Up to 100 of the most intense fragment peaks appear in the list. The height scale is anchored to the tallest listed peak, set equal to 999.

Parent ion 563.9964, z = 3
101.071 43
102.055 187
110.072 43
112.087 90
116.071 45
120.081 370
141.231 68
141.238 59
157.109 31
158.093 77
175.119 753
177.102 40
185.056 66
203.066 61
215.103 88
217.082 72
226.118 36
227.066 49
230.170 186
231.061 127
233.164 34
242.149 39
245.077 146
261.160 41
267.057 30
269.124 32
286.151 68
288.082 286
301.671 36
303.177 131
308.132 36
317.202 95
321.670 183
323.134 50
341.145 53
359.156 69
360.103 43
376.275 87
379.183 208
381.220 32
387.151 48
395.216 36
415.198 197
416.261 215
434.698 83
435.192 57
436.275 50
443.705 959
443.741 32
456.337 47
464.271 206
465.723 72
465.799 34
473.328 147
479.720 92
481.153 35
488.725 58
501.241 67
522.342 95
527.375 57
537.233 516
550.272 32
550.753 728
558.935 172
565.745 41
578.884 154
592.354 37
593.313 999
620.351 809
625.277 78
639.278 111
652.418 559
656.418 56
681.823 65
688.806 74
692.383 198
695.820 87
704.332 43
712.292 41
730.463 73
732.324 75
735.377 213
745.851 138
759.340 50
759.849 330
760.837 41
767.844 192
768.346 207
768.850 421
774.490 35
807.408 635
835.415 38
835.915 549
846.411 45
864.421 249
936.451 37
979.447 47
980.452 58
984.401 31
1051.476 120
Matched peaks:
ion	m/z
y1+ +K(+229.16)	376.275
y5+	774.490
y6++ +R	465.799
y7++ +L	522.342
y8++ +I	578.884
y9++ +F	652.418
y11++ +GV	730.463
b2+ +DD	231.061
b3+ +G	288.082
b4+ +V	387.151
a2+	203.066
a4+	359.156
imm. R-NH3	112.087
imm. F	120.081
cleaved tag	230.170
Call: DDGVFILRPTVTK(+229.16)
Estimated probability: 90%
Modifications: a TMT 6/10/11-plex tag on K13; Formula: C74[13C]4H129N18[15N]O22; Theoretical neutral mass: 1688.9664 Da; Explained intensity: 15%; Backbone bonds with an ion: 8 of 12; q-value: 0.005; From protein: Protein translocase subunit SecD (secD, A0A6P1ZJF9); Protein positions: 83-95; Protein's organism: Oceanidesulfovibrio marinus; Order not fixed by the main ion series: P9-T12

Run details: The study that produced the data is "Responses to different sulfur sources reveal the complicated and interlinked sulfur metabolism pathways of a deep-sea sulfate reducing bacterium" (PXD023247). Sample species: Oceanidesulfovibrio marinus. Sample details: run type: fraction series; strain: CS1; material: cells. Protease used: trypsin. Which instrument and fragmentation? Q Exactive Plus and HCD.